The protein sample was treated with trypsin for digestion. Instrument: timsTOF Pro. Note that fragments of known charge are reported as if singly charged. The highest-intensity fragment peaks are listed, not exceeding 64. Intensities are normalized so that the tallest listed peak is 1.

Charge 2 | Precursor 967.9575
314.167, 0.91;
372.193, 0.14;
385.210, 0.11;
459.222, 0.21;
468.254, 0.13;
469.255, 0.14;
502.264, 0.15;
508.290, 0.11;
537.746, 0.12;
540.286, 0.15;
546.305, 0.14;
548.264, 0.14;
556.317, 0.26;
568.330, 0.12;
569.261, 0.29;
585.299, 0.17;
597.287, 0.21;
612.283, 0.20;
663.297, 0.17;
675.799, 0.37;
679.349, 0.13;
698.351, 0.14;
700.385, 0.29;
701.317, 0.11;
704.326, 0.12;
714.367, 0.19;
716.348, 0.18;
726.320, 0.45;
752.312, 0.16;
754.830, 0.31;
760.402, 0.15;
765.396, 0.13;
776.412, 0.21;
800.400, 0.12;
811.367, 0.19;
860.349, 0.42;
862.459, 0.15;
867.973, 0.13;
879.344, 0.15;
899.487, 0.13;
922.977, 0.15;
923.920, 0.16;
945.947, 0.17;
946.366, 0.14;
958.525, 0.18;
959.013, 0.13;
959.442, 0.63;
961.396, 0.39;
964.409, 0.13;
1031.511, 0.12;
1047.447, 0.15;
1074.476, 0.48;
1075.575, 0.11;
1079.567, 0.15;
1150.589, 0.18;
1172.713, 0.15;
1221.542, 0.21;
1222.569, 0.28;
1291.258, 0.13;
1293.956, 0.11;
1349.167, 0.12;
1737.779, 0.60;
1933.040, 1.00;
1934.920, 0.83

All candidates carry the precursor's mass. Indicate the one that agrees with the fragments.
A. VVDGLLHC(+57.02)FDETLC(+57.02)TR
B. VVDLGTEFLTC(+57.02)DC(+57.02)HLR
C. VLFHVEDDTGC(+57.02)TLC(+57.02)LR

VVDLGTEFLTC(+57.02)DC(+57.02)HLR, candidate B.

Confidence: near certain, 99%
Explained peaks: 585.30 y4, 860.35 y6, 961.40 y7, 1074.48 y8, 537.75 y8++, 1221.54 y9, 675.80 y10++, 726.32 y11++, 754.83 y12++, 811.37 y13++, 314.17 b3, 714.37 b7, 1075.58 b10, 959.44 prec-NH3++, 385.21 VDLG internal